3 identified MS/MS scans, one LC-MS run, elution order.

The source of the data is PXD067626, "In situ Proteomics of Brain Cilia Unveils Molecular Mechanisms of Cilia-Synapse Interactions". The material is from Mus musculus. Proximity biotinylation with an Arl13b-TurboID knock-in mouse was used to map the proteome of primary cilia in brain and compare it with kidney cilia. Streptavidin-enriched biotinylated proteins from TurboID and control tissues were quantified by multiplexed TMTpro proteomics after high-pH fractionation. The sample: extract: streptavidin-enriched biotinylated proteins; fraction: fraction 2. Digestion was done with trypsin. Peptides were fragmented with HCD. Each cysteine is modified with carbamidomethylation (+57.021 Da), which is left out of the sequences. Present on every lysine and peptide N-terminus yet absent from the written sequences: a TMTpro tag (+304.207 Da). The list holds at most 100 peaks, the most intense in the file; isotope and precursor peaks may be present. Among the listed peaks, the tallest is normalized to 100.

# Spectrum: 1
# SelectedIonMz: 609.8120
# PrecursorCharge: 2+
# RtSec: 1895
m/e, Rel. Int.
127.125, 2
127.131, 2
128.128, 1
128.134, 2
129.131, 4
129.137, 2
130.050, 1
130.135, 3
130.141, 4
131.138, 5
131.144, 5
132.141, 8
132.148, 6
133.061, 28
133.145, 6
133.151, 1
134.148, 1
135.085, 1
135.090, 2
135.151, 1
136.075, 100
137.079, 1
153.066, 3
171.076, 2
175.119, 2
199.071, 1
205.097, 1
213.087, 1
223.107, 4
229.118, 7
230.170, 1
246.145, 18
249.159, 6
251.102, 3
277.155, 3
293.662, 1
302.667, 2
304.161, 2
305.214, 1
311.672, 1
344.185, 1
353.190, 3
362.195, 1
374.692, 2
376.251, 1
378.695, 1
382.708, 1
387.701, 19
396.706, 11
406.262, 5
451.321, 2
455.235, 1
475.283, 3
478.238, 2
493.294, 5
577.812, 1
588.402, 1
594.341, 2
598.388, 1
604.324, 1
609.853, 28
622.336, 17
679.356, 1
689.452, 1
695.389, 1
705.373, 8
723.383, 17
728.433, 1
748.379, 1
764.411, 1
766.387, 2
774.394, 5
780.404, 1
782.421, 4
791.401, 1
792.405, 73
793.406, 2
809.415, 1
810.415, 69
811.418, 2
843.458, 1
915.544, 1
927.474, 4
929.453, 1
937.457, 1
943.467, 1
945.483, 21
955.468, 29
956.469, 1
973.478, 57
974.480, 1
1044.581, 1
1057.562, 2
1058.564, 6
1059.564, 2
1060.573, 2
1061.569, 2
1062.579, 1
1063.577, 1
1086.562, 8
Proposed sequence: TSETSYLN [very strong]
Precursor mass error: -0.5 ppm
Share of listed intensity explained: 78%
Assigned peaks:
m/z 127.125: reporter ion
m/z 127.131: reporter ion
m/z 128.128: reporter ion
m/z 128.134: reporter ion
m/z 129.131: reporter ion
m/z 129.137: reporter ion
m/z 130.135: reporter ion
m/z 130.141: reporter ion
m/z 131.138: reporter ion
m/z 131.144: reporter ion
m/z 132.141: reporter ion
m/z 132.148: reporter ion
m/z 133.145: reporter ion
m/z 133.151: reporter ion
m/z 134.148: reporter ion
m/z 135.151: reporter ion
m/z 136.075: imm. Y
m/z 137.079: imm. Y M+1
m/z 223.107: internal SY-CO
m/z 229.118: y2-NH3
m/z 246.145: y2
m/z 249.159: internal YL-CO
m/z 251.102: internal SY
m/z 277.155: internal YL
m/z 305.214: cleaved tag
m/z 406.262: b1
m/z 475.283: b2-H2O
m/z 493.294: b2
m/z 594.341: a3
m/z 604.324: b3-H2O
m/z 622.336: b3
m/z 695.389: a4
m/z 705.373: b4-H2O
m/z 723.383: b4
m/z 782.421: a5
m/z 792.405: b5-H2O
m/z 793.406: b5-H2O M+1
m/z 810.415: b5
m/z 811.418: b5 M+1
m/z 945.483: a6
m/z 955.468: b6-H2O
m/z 956.469: b6-H2O M+1
m/z 973.478: b6
m/z 974.480: b6 M+1
m/z 1058.564: a7
m/z 1059.564: a7 M+1
m/z 1060.573: a7 M+2
m/z 1061.569: a7 M+3
m/z 1086.562: b7

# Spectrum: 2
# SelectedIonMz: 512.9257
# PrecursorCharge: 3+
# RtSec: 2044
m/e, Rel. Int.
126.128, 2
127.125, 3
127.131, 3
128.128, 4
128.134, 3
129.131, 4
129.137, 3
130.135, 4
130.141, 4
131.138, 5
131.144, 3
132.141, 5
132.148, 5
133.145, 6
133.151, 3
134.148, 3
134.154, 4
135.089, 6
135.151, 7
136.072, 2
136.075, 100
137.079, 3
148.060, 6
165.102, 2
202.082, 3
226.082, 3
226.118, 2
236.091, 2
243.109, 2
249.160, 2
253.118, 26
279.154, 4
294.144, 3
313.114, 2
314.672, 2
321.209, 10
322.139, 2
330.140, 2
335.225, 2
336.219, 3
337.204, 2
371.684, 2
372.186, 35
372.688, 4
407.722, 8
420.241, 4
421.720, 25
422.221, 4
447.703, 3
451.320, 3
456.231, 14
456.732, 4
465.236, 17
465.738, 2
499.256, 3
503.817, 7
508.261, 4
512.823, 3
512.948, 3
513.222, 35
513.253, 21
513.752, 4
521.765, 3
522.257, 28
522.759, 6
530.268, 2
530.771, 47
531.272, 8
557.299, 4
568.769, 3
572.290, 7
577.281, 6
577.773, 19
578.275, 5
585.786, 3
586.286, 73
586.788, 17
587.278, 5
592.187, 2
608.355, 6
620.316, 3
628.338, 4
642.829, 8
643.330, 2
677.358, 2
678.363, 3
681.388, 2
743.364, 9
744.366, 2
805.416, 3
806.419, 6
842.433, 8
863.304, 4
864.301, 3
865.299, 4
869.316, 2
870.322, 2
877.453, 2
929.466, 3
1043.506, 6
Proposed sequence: DHADVSNQLYA [very strong]
Precursor mass error: +0.8 ppm
Share of listed intensity explained: 66%
Assigned peaks:
m/z 126.128: reporter ion
m/z 127.125: reporter ion
m/z 127.131: reporter ion
m/z 128.128: reporter ion
m/z 128.134: reporter ion
m/z 129.131: reporter ion
m/z 129.137: reporter ion
m/z 130.135: reporter ion
m/z 130.141: reporter ion
m/z 131.138: reporter ion
m/z 131.144: reporter ion
m/z 132.141: reporter ion
m/z 132.148: reporter ion
m/z 133.145: reporter ion
m/z 133.151: reporter ion
m/z 134.148: reporter ion
m/z 134.154: reporter ion
m/z 135.151: reporter ion
m/z 136.075: imm. Y
m/z 137.079: imm. Y M+1
m/z 202.082: internal SN
m/z 243.109: internal NQ
m/z 253.118: y2
m/z 279.154: b2++
m/z 314.672: b3++
m/z 330.140: internal SNQ
m/z 372.186: b4++
m/z 372.688: b4++ M+1
m/z 420.241: b1
m/z 421.720: b5++
m/z 422.221: b5++ M+1
m/z 456.231: b6-H2O++
m/z 456.732: b6-H2O++ M+1
m/z 465.236: b6++
m/z 465.738: b6++ M+1
m/z 522.257: b7++
m/z 522.759: b7++ M+1
m/z 557.299: b2
m/z 577.281: b8-H2O++
m/z 577.773: b8-NH3++
m/z 578.275: b8-NH3++ M+1
m/z 586.286: b8++
m/z 586.788: b8++ M+1
m/z 628.338: b3
m/z 642.829: b9++
m/z 643.330: b9++ M+1
m/z 743.364: b4
m/z 744.366: b4 M+1
m/z 842.433: b5
m/z 929.466: b6
m/z 1043.506: b7

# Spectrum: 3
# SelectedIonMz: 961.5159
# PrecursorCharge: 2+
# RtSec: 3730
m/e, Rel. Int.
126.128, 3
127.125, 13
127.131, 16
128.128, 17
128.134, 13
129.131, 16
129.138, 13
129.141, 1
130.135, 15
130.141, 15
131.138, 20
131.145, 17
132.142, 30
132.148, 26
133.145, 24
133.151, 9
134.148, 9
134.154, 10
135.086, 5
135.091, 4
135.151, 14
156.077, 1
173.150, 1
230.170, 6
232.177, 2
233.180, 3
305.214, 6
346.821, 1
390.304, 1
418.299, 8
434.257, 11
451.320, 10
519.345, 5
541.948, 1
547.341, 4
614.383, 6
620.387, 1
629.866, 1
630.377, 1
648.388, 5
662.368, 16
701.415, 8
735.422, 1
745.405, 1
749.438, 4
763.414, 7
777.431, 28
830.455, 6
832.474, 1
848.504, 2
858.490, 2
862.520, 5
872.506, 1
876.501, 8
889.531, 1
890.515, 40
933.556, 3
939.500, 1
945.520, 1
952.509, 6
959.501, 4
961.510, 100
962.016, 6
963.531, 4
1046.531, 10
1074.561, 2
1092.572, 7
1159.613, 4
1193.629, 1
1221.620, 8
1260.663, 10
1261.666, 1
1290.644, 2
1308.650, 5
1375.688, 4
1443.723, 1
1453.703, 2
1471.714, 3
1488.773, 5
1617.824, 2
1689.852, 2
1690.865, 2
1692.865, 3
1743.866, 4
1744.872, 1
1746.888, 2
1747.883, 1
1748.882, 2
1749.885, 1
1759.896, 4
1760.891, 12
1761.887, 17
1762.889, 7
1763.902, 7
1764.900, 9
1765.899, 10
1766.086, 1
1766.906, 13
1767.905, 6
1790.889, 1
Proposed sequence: ELDTLSEESYK [very strong]
Precursor mass error: -0.3 ppm
Share of listed intensity explained: 71%
Assigned peaks:
m/z 126.128: reporter ion
m/z 127.125: reporter ion
m/z 127.131: reporter ion
m/z 128.128: reporter ion
m/z 128.134: reporter ion
m/z 129.131: reporter ion
m/z 129.138: reporter ion
m/z 129.141: reporter ion
m/z 130.135: reporter ion
m/z 130.141: reporter ion
m/z 131.138: reporter ion
m/z 131.145: reporter ion
m/z 132.142: reporter ion
m/z 132.148: reporter ion
m/z 133.145: reporter ion
m/z 133.151: reporter ion
m/z 134.148: reporter ion
m/z 134.154: reporter ion
m/z 135.151: reporter ion
m/z 305.214: cleaved tag
m/z 434.257: b1
m/z 451.320: y1
m/z 519.345: a2
m/z 547.341: b2
m/z 614.383: y2
m/z 662.368: b3
m/z 701.415: y3
m/z 735.422: a4
m/z 745.405: b4-H2O
m/z 763.414: b4
m/z 830.455: y4
m/z 848.504: a5
m/z 858.490: b5-H2O
m/z 876.501: b5
m/z 945.520: b6-H2O
m/z 952.509: prec-H2O++
m/z 959.501: y5
m/z 961.510: prec++
m/z 962.016: prec++ M+1
m/z 963.531: b6
m/z 1046.531: y6
m/z 1074.561: b7-H2O
m/z 1092.572: b7
m/z 1159.613: y7
m/z 1221.620: b8
m/z 1260.663: y8
m/z 1261.666: y8 M+1
m/z 1290.644: b9-H2O
m/z 1308.650: b9
m/z 1375.688: y9
m/z 1443.723: a10
m/z 1453.703: b10-H2O
m/z 1471.714: b10
m/z 1488.773: y10